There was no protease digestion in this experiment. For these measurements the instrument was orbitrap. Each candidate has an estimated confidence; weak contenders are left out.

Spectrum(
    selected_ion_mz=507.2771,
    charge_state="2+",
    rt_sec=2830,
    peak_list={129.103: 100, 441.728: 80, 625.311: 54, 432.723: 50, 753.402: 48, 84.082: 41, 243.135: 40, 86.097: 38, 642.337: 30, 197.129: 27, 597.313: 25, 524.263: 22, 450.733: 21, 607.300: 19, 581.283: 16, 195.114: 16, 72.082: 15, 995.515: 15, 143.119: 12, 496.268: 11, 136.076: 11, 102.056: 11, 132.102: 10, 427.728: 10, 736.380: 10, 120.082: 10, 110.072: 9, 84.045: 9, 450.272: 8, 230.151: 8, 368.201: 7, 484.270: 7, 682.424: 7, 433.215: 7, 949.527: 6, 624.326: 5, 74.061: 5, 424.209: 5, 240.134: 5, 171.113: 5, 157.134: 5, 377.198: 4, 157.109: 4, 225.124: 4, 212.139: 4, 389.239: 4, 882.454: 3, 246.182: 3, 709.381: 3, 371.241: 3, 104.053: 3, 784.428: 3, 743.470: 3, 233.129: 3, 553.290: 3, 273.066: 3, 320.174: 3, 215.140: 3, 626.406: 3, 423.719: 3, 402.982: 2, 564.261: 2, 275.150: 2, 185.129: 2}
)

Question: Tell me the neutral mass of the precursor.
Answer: The calculation (m/z − 1.00728) × 2 returns 1012.540 Da.

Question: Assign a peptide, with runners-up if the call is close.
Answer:
* RYGFTKEI: 99%

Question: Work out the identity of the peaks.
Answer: 132.102: y1, 389.239: y3, 320.174: b2, 377.198: b3, 524.263: b4, 625.311: b5, 753.402: b6, 882.454: b7, 441.728: b7^2, 243.135: y2-H2O, 607.300: b5-H2O, 736.380: b6-NH3, 368.201: b6-H2O^2, 432.723: b7-H2O^2, 433.215: b7-NH3^2, 496.268: a4, 597.313: a5, 212.139: int TK-H2O, 230.151: int TK, 74.061: imm(T), 84.045: imm(E-H2O), 84.082: imm(K-NH3), 86.097: imm(L/I), 102.056: imm(E), 120.082: imm(F), 136.076: imm(Y)

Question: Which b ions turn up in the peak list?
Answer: b2, b3, b4, b5, b6 and b7.

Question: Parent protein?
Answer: Serine/threonine-protein phosphatase with EF-hands 1 (PPEF1, O14829), residues 242 to 249.

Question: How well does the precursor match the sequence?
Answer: Calculated m/z 507.2744 implies an error of +5.4 ppm.